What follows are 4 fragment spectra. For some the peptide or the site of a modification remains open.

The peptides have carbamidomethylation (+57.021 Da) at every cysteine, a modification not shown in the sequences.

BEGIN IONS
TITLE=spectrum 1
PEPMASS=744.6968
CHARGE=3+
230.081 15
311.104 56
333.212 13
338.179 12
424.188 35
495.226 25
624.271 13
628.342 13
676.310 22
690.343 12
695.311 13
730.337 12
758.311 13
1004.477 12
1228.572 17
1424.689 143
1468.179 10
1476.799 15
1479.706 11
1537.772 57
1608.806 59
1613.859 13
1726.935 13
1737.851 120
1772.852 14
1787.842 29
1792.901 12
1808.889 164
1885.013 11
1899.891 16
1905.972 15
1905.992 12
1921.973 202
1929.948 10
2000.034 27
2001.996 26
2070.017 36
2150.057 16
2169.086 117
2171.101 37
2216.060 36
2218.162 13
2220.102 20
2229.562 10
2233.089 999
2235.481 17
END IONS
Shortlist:
1) YM[+15.9949]LAEALPVSHGAHFSGDVSK | 90%
Backbone bonds with an ion: 10 of 20
Peptide ends: one end was not made by the enzyme
Identified fragments:
1921.973 y19
1808.889 y18
1424.689 y14
1737.851 y17
1608.806 y16
1537.772 y15
311.104 b2
424.188 b3
495.226 b4
1228.572 y12
624.271 b5
695.311 b6
333.212 y3
690.343 y20 3+
1004.477 y10

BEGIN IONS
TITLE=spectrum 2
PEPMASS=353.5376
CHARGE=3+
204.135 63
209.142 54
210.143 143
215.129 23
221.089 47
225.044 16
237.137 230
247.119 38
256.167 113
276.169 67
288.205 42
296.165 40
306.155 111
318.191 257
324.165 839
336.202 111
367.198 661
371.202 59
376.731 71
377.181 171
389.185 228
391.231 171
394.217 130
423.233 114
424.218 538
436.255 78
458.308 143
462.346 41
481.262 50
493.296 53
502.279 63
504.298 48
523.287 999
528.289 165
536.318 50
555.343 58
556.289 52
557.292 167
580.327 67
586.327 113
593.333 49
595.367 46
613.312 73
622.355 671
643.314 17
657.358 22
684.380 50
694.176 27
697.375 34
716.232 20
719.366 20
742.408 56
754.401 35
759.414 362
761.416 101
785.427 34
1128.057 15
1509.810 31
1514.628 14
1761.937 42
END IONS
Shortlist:
1) LSVHVVGYGK | 99%
Backbone bonds with an ion: 6 of 9
Peptide ends: one end was not made by the enzyme
Identified fragments:
523.287 y5
324.165 internal SVH
622.355 y6
367.198 y3
424.218 y4
759.414 y7
377.181 internal VGYG
423.233 internal SVHV
256.167 internal VVG
306.155 internal SVH-H2O
336.202 internal VHV
204.135 y2
536.318 b5

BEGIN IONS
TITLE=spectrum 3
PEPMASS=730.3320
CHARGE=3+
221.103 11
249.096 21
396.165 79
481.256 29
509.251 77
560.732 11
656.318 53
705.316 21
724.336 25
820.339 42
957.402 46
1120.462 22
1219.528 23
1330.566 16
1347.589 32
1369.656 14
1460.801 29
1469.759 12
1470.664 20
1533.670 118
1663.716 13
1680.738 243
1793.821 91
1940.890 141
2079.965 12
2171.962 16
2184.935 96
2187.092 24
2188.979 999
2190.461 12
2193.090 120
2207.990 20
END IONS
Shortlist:
1) [-18.0106]-EHFIFWQVYHDSEEGQR | 75%
Identified fragments:
2188.979 p
1680.738 y13
1940.890 y15
1533.670 y12
1793.821 y14
396.165 b3
509.251 b4
656.318 b5
957.402 y8
820.339 y7
1347.589 y11
481.256 a4
724.336 p-H2O 3+
1219.528 y10
1120.462 y9
249.096 b2
705.316 y6
1330.566 y11-NH3
1369.656 b10
1663.716 y13-NH3
560.732 y9 2+
221.103 a2

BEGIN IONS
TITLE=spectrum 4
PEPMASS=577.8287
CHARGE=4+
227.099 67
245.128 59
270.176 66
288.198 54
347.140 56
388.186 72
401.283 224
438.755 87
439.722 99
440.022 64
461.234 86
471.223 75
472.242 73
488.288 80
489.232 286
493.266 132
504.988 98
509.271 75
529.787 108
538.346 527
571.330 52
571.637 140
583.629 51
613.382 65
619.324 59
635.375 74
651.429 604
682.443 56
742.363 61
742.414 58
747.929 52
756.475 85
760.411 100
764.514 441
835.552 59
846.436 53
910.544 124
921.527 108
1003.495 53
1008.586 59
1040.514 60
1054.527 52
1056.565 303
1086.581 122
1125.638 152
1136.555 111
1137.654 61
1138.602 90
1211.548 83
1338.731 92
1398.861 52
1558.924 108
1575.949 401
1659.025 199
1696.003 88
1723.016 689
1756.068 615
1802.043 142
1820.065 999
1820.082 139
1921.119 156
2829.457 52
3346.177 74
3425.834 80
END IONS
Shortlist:
1) [-18.0106]-EYITPFIRPVM[+15.9949]QALLHIIR | 65%
Identified fragments:
1820.065 y15
1723.016 y14
1756.068 y15-CH4SO
651.429 y5
538.346 y4
764.514 y6
1575.949 y13
489.232 b4
401.283 y3
1659.025 y14-CH4SO
1921.119 y16
493.266 b8-NH3 2+
910.544 y15 2+
1558.924 y13-NH3
488.288 y12 3+
471.223 b4-H2O
388.186 b3
835.552 y7
1008.586 y17-H2O 2+
245.128 internal PF
347.140 internal M[+15.9949]QA
288.198 y2
846.436 b7
1398.861 y12-CH4SO

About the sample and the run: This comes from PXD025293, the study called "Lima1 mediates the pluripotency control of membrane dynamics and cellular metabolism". Derived from Mus musculus. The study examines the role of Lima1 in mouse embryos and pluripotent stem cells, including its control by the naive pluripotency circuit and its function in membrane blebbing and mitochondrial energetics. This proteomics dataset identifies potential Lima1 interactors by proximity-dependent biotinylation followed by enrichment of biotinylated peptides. The digest was prepared with trypsin. The spectra were recorded on timsTOF Pro. Where isotope peaks gave a fragment's charge, it was converted to its singly charged m/z.